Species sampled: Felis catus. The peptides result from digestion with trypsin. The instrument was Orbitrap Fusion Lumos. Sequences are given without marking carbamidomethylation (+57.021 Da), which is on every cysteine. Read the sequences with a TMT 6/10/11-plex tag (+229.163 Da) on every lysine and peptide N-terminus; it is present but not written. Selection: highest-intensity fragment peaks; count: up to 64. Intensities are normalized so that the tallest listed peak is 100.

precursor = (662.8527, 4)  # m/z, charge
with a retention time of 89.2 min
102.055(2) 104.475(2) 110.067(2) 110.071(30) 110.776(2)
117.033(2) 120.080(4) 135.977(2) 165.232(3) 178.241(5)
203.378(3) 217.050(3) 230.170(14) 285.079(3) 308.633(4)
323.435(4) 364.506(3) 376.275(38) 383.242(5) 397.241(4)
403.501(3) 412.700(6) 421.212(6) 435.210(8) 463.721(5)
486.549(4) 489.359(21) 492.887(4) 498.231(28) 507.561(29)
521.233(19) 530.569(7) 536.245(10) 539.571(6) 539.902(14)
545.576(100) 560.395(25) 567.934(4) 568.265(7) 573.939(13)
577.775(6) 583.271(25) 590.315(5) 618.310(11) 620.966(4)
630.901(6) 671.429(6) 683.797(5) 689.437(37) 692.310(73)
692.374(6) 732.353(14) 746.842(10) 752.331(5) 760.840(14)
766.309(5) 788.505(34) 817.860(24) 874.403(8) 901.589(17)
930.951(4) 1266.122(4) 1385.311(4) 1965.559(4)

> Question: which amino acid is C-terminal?
Residue: lysine (K).

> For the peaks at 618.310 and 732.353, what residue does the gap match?
Spacing 114.043 -> asparagine (N), residue mass 114.043.

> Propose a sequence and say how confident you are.
* ECVNHGDLNDHNILVEAIK (near certain, 99%)

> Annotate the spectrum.
- 102.055: Imm-E
- 110.071: Imm-H
- 230.170: intact tag
- 376.275: y1
- 435.210: b5 2+
- 463.721: b6 2+
- 489.359: y2
- 507.561: b11 3+
- 521.233: b7 2+
- 545.576: b12 3+
- 560.395: y3
- 577.775: b8 2+
- 583.271: b13 3+
- 590.315: a3
- 618.310: b3
- 620.966: b14 3+
- 671.429: y4-H2O
- 683.797: b10-NH3 2+
- 689.437: y4
- 692.310: b10 2+
- 732.353: b4
- 752.331: b11-NH3 2+
- 760.840: b11 2+
- 788.505: y5
- 817.860: b12 2+
- 874.403: b13 2+
- 901.589: y6
- 930.951: b14 2+